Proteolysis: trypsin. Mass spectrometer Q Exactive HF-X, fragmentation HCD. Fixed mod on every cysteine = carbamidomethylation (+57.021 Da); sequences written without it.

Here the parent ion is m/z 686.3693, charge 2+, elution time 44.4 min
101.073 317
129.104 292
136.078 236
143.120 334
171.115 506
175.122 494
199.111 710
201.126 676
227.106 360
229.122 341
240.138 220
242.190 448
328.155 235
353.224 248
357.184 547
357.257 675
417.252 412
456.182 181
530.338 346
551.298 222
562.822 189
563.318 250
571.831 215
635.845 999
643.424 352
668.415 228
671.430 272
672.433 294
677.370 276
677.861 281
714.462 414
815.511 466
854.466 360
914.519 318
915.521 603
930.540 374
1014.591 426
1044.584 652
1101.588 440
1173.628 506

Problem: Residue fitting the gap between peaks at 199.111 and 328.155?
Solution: It works out to 129.044, which fits glutamate (E) (residue mass 129.043).

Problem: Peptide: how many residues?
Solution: 12 residues long.

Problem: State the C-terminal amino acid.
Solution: R, that is, arginine.

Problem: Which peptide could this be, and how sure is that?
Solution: TPENDTALIIER
ID confidence: very high

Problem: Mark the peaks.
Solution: 171.115 is a2, 175.122 is y1, 199.111 is b2, 227.106 is int PE, 328.155 is b3, 417.252 is y3, 456.182 is int PEND, 530.338 is y4, 635.845 is y11++, 643.424 is y5, 677.370 is p-H2O++, 677.861 is p-NH3++, 714.462 is y6, 815.511 is y7, 930.540 is y8, 1044.584 is y9, 1173.628 is y10